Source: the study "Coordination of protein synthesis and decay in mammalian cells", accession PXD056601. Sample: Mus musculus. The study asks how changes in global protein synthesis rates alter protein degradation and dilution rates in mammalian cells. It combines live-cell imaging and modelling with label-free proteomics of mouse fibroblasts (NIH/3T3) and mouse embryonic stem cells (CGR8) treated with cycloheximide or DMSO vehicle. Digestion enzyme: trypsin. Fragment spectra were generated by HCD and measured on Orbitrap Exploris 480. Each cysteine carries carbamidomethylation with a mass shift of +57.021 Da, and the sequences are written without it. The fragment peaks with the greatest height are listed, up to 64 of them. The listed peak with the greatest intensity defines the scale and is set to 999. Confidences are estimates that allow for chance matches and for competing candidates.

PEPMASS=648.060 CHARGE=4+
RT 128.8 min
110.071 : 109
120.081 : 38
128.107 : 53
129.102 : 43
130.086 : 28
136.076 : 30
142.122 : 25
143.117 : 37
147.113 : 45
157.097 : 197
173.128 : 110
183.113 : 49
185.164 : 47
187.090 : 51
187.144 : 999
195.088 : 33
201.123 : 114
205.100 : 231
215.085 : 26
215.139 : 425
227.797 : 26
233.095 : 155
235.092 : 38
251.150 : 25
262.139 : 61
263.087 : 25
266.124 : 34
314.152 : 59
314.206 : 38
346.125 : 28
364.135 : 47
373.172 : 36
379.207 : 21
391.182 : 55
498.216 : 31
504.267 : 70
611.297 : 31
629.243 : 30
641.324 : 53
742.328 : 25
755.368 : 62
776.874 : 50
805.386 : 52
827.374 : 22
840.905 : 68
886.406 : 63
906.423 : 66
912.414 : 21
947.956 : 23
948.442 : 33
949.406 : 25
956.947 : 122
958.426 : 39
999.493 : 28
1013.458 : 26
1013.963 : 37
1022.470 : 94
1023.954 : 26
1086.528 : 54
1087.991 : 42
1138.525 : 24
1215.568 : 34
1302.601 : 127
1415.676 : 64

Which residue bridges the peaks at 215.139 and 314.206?
The step is 99.067; valine (V) has residue mass 99.068 and matches it.

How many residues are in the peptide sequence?
23 residues.

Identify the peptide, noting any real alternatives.
1. TLVTMMTMAGHLSESLMNHLEDK | 99%

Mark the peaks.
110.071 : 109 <immonium H>
120.081 : 38 <n/a>
128.107 : 53 <n/a>
129.102 : 43 <y1-H2O>
130.086 : 28 <y1-NH3>
136.076 : 30 <n/a>
142.122 : 25 <n/a>
143.117 : 37 <n/a>
147.113 : 45 <y1>
157.097 : 197 <n/a>
173.128 : 110 <VT-CO internal>
183.113 : 49 <VT-H2O internal>
185.164 : 47 <n/a>
187.090 : 51 <y3-H2O^2>
187.144 : 999 <a2>
195.088 : 33 <GH internal>
201.123 : 114 <VT internal>
205.100 : 231 <TM-CO internal>
215.085 : 26 <TM-H2O internal>
215.139 : 425 <b2>
227.797 : 26 <n/a>
233.095 : 155 <TM internal>
235.092 : 38 <MM-CO internal>
251.150 : 25 <HL internal>
262.139 : 61 <y2>
263.087 : 25 <MM internal>
266.124 : 34 <AGH internal>
314.152 : 59 <n/a>
314.206 : 38 <b3>
346.125 : 28 <TMM-H2O internal>
364.135 : 47 <TMM internal>
373.172 : 36 <y3-H2O>
379.207 : 21 <AGHL internal>
391.182 : 55 <y3>
498.216 : 31 <n/a>
504.267 : 70 <y4>
611.297 : 31 <n/a>
629.243 : 30 <n/a>
641.324 : 53 <y5>
742.328 : 25 <n/a>
755.368 : 62 <y6>
776.874 : 50 <y13^2>
805.386 : 52 <y14^2>
827.374 : 22 <n/a>
840.905 : 68 <y15^2>
886.406 : 63 <y7>
906.423 : 66 <y16^2>
912.414 : 21 <n/a>
947.956 : 23 <n/a>
948.442 : 33 <y17-NH3^2>
949.406 : 25 <n/a>
956.947 : 122 <y17^2>
958.426 : 39 <n/a>
999.493 : 28 <y8>
1013.458 : 26 <y18-H2O^2>
1013.963 : 37 <y18-NH3^2>
1022.470 : 94 <y18^2>
1023.954 : 26 <n/a>
1086.528 : 54 <y9>
1087.991 : 42 <y19^2>
1138.525 : 24 <n/a>
1215.568 : 34 <y10>
1302.601 : 127 <y11>
1415.676 : 64 <y12>